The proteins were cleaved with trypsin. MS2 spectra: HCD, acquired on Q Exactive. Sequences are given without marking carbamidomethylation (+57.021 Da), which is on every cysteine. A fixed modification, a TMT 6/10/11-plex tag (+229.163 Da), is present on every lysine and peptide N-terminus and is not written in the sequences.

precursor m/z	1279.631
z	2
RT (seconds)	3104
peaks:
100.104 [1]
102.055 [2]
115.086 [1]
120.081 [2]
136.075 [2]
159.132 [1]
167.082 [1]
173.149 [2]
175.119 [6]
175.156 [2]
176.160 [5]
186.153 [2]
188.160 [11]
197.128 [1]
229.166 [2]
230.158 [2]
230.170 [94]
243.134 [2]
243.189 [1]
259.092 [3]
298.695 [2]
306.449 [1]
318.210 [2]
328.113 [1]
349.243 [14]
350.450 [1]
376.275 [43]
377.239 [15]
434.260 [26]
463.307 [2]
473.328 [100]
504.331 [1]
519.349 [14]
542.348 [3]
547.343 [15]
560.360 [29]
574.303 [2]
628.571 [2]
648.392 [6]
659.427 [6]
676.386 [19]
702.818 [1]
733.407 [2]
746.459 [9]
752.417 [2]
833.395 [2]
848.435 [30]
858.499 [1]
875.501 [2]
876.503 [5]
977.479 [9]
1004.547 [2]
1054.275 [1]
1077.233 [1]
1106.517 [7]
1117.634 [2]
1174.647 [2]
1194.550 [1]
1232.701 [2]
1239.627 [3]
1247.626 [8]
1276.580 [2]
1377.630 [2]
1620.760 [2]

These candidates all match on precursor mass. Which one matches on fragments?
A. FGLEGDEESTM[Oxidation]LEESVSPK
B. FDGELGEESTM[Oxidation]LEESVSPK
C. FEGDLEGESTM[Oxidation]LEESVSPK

A. Tally of matched b and y ions: 16 for A, 12 for B and 11 for C.

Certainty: 0.99
Peak labels:
  102.055 immonium E
  120.081 immonium F
  230.170 intact tag
  243.134 internal-LE
  259.092 internal-EE
  349.243 a1
  376.275 y1
  377.239 b1
  434.260 b2
  473.328 y2
  519.349 a3
  542.348 y3-H2O
  547.343 b3
  560.360 y3
  648.392 a4
  659.427 y4
  676.386 b4
  733.407 b5
  746.459 y5
  848.435 b6
  875.501 y6
  977.479 b7
  1004.547 y7
  1106.517 b8
  1117.634 y8
  1247.626 y9-NH3
  1276.580 b10-H2O
  1377.630 b11-CH4SO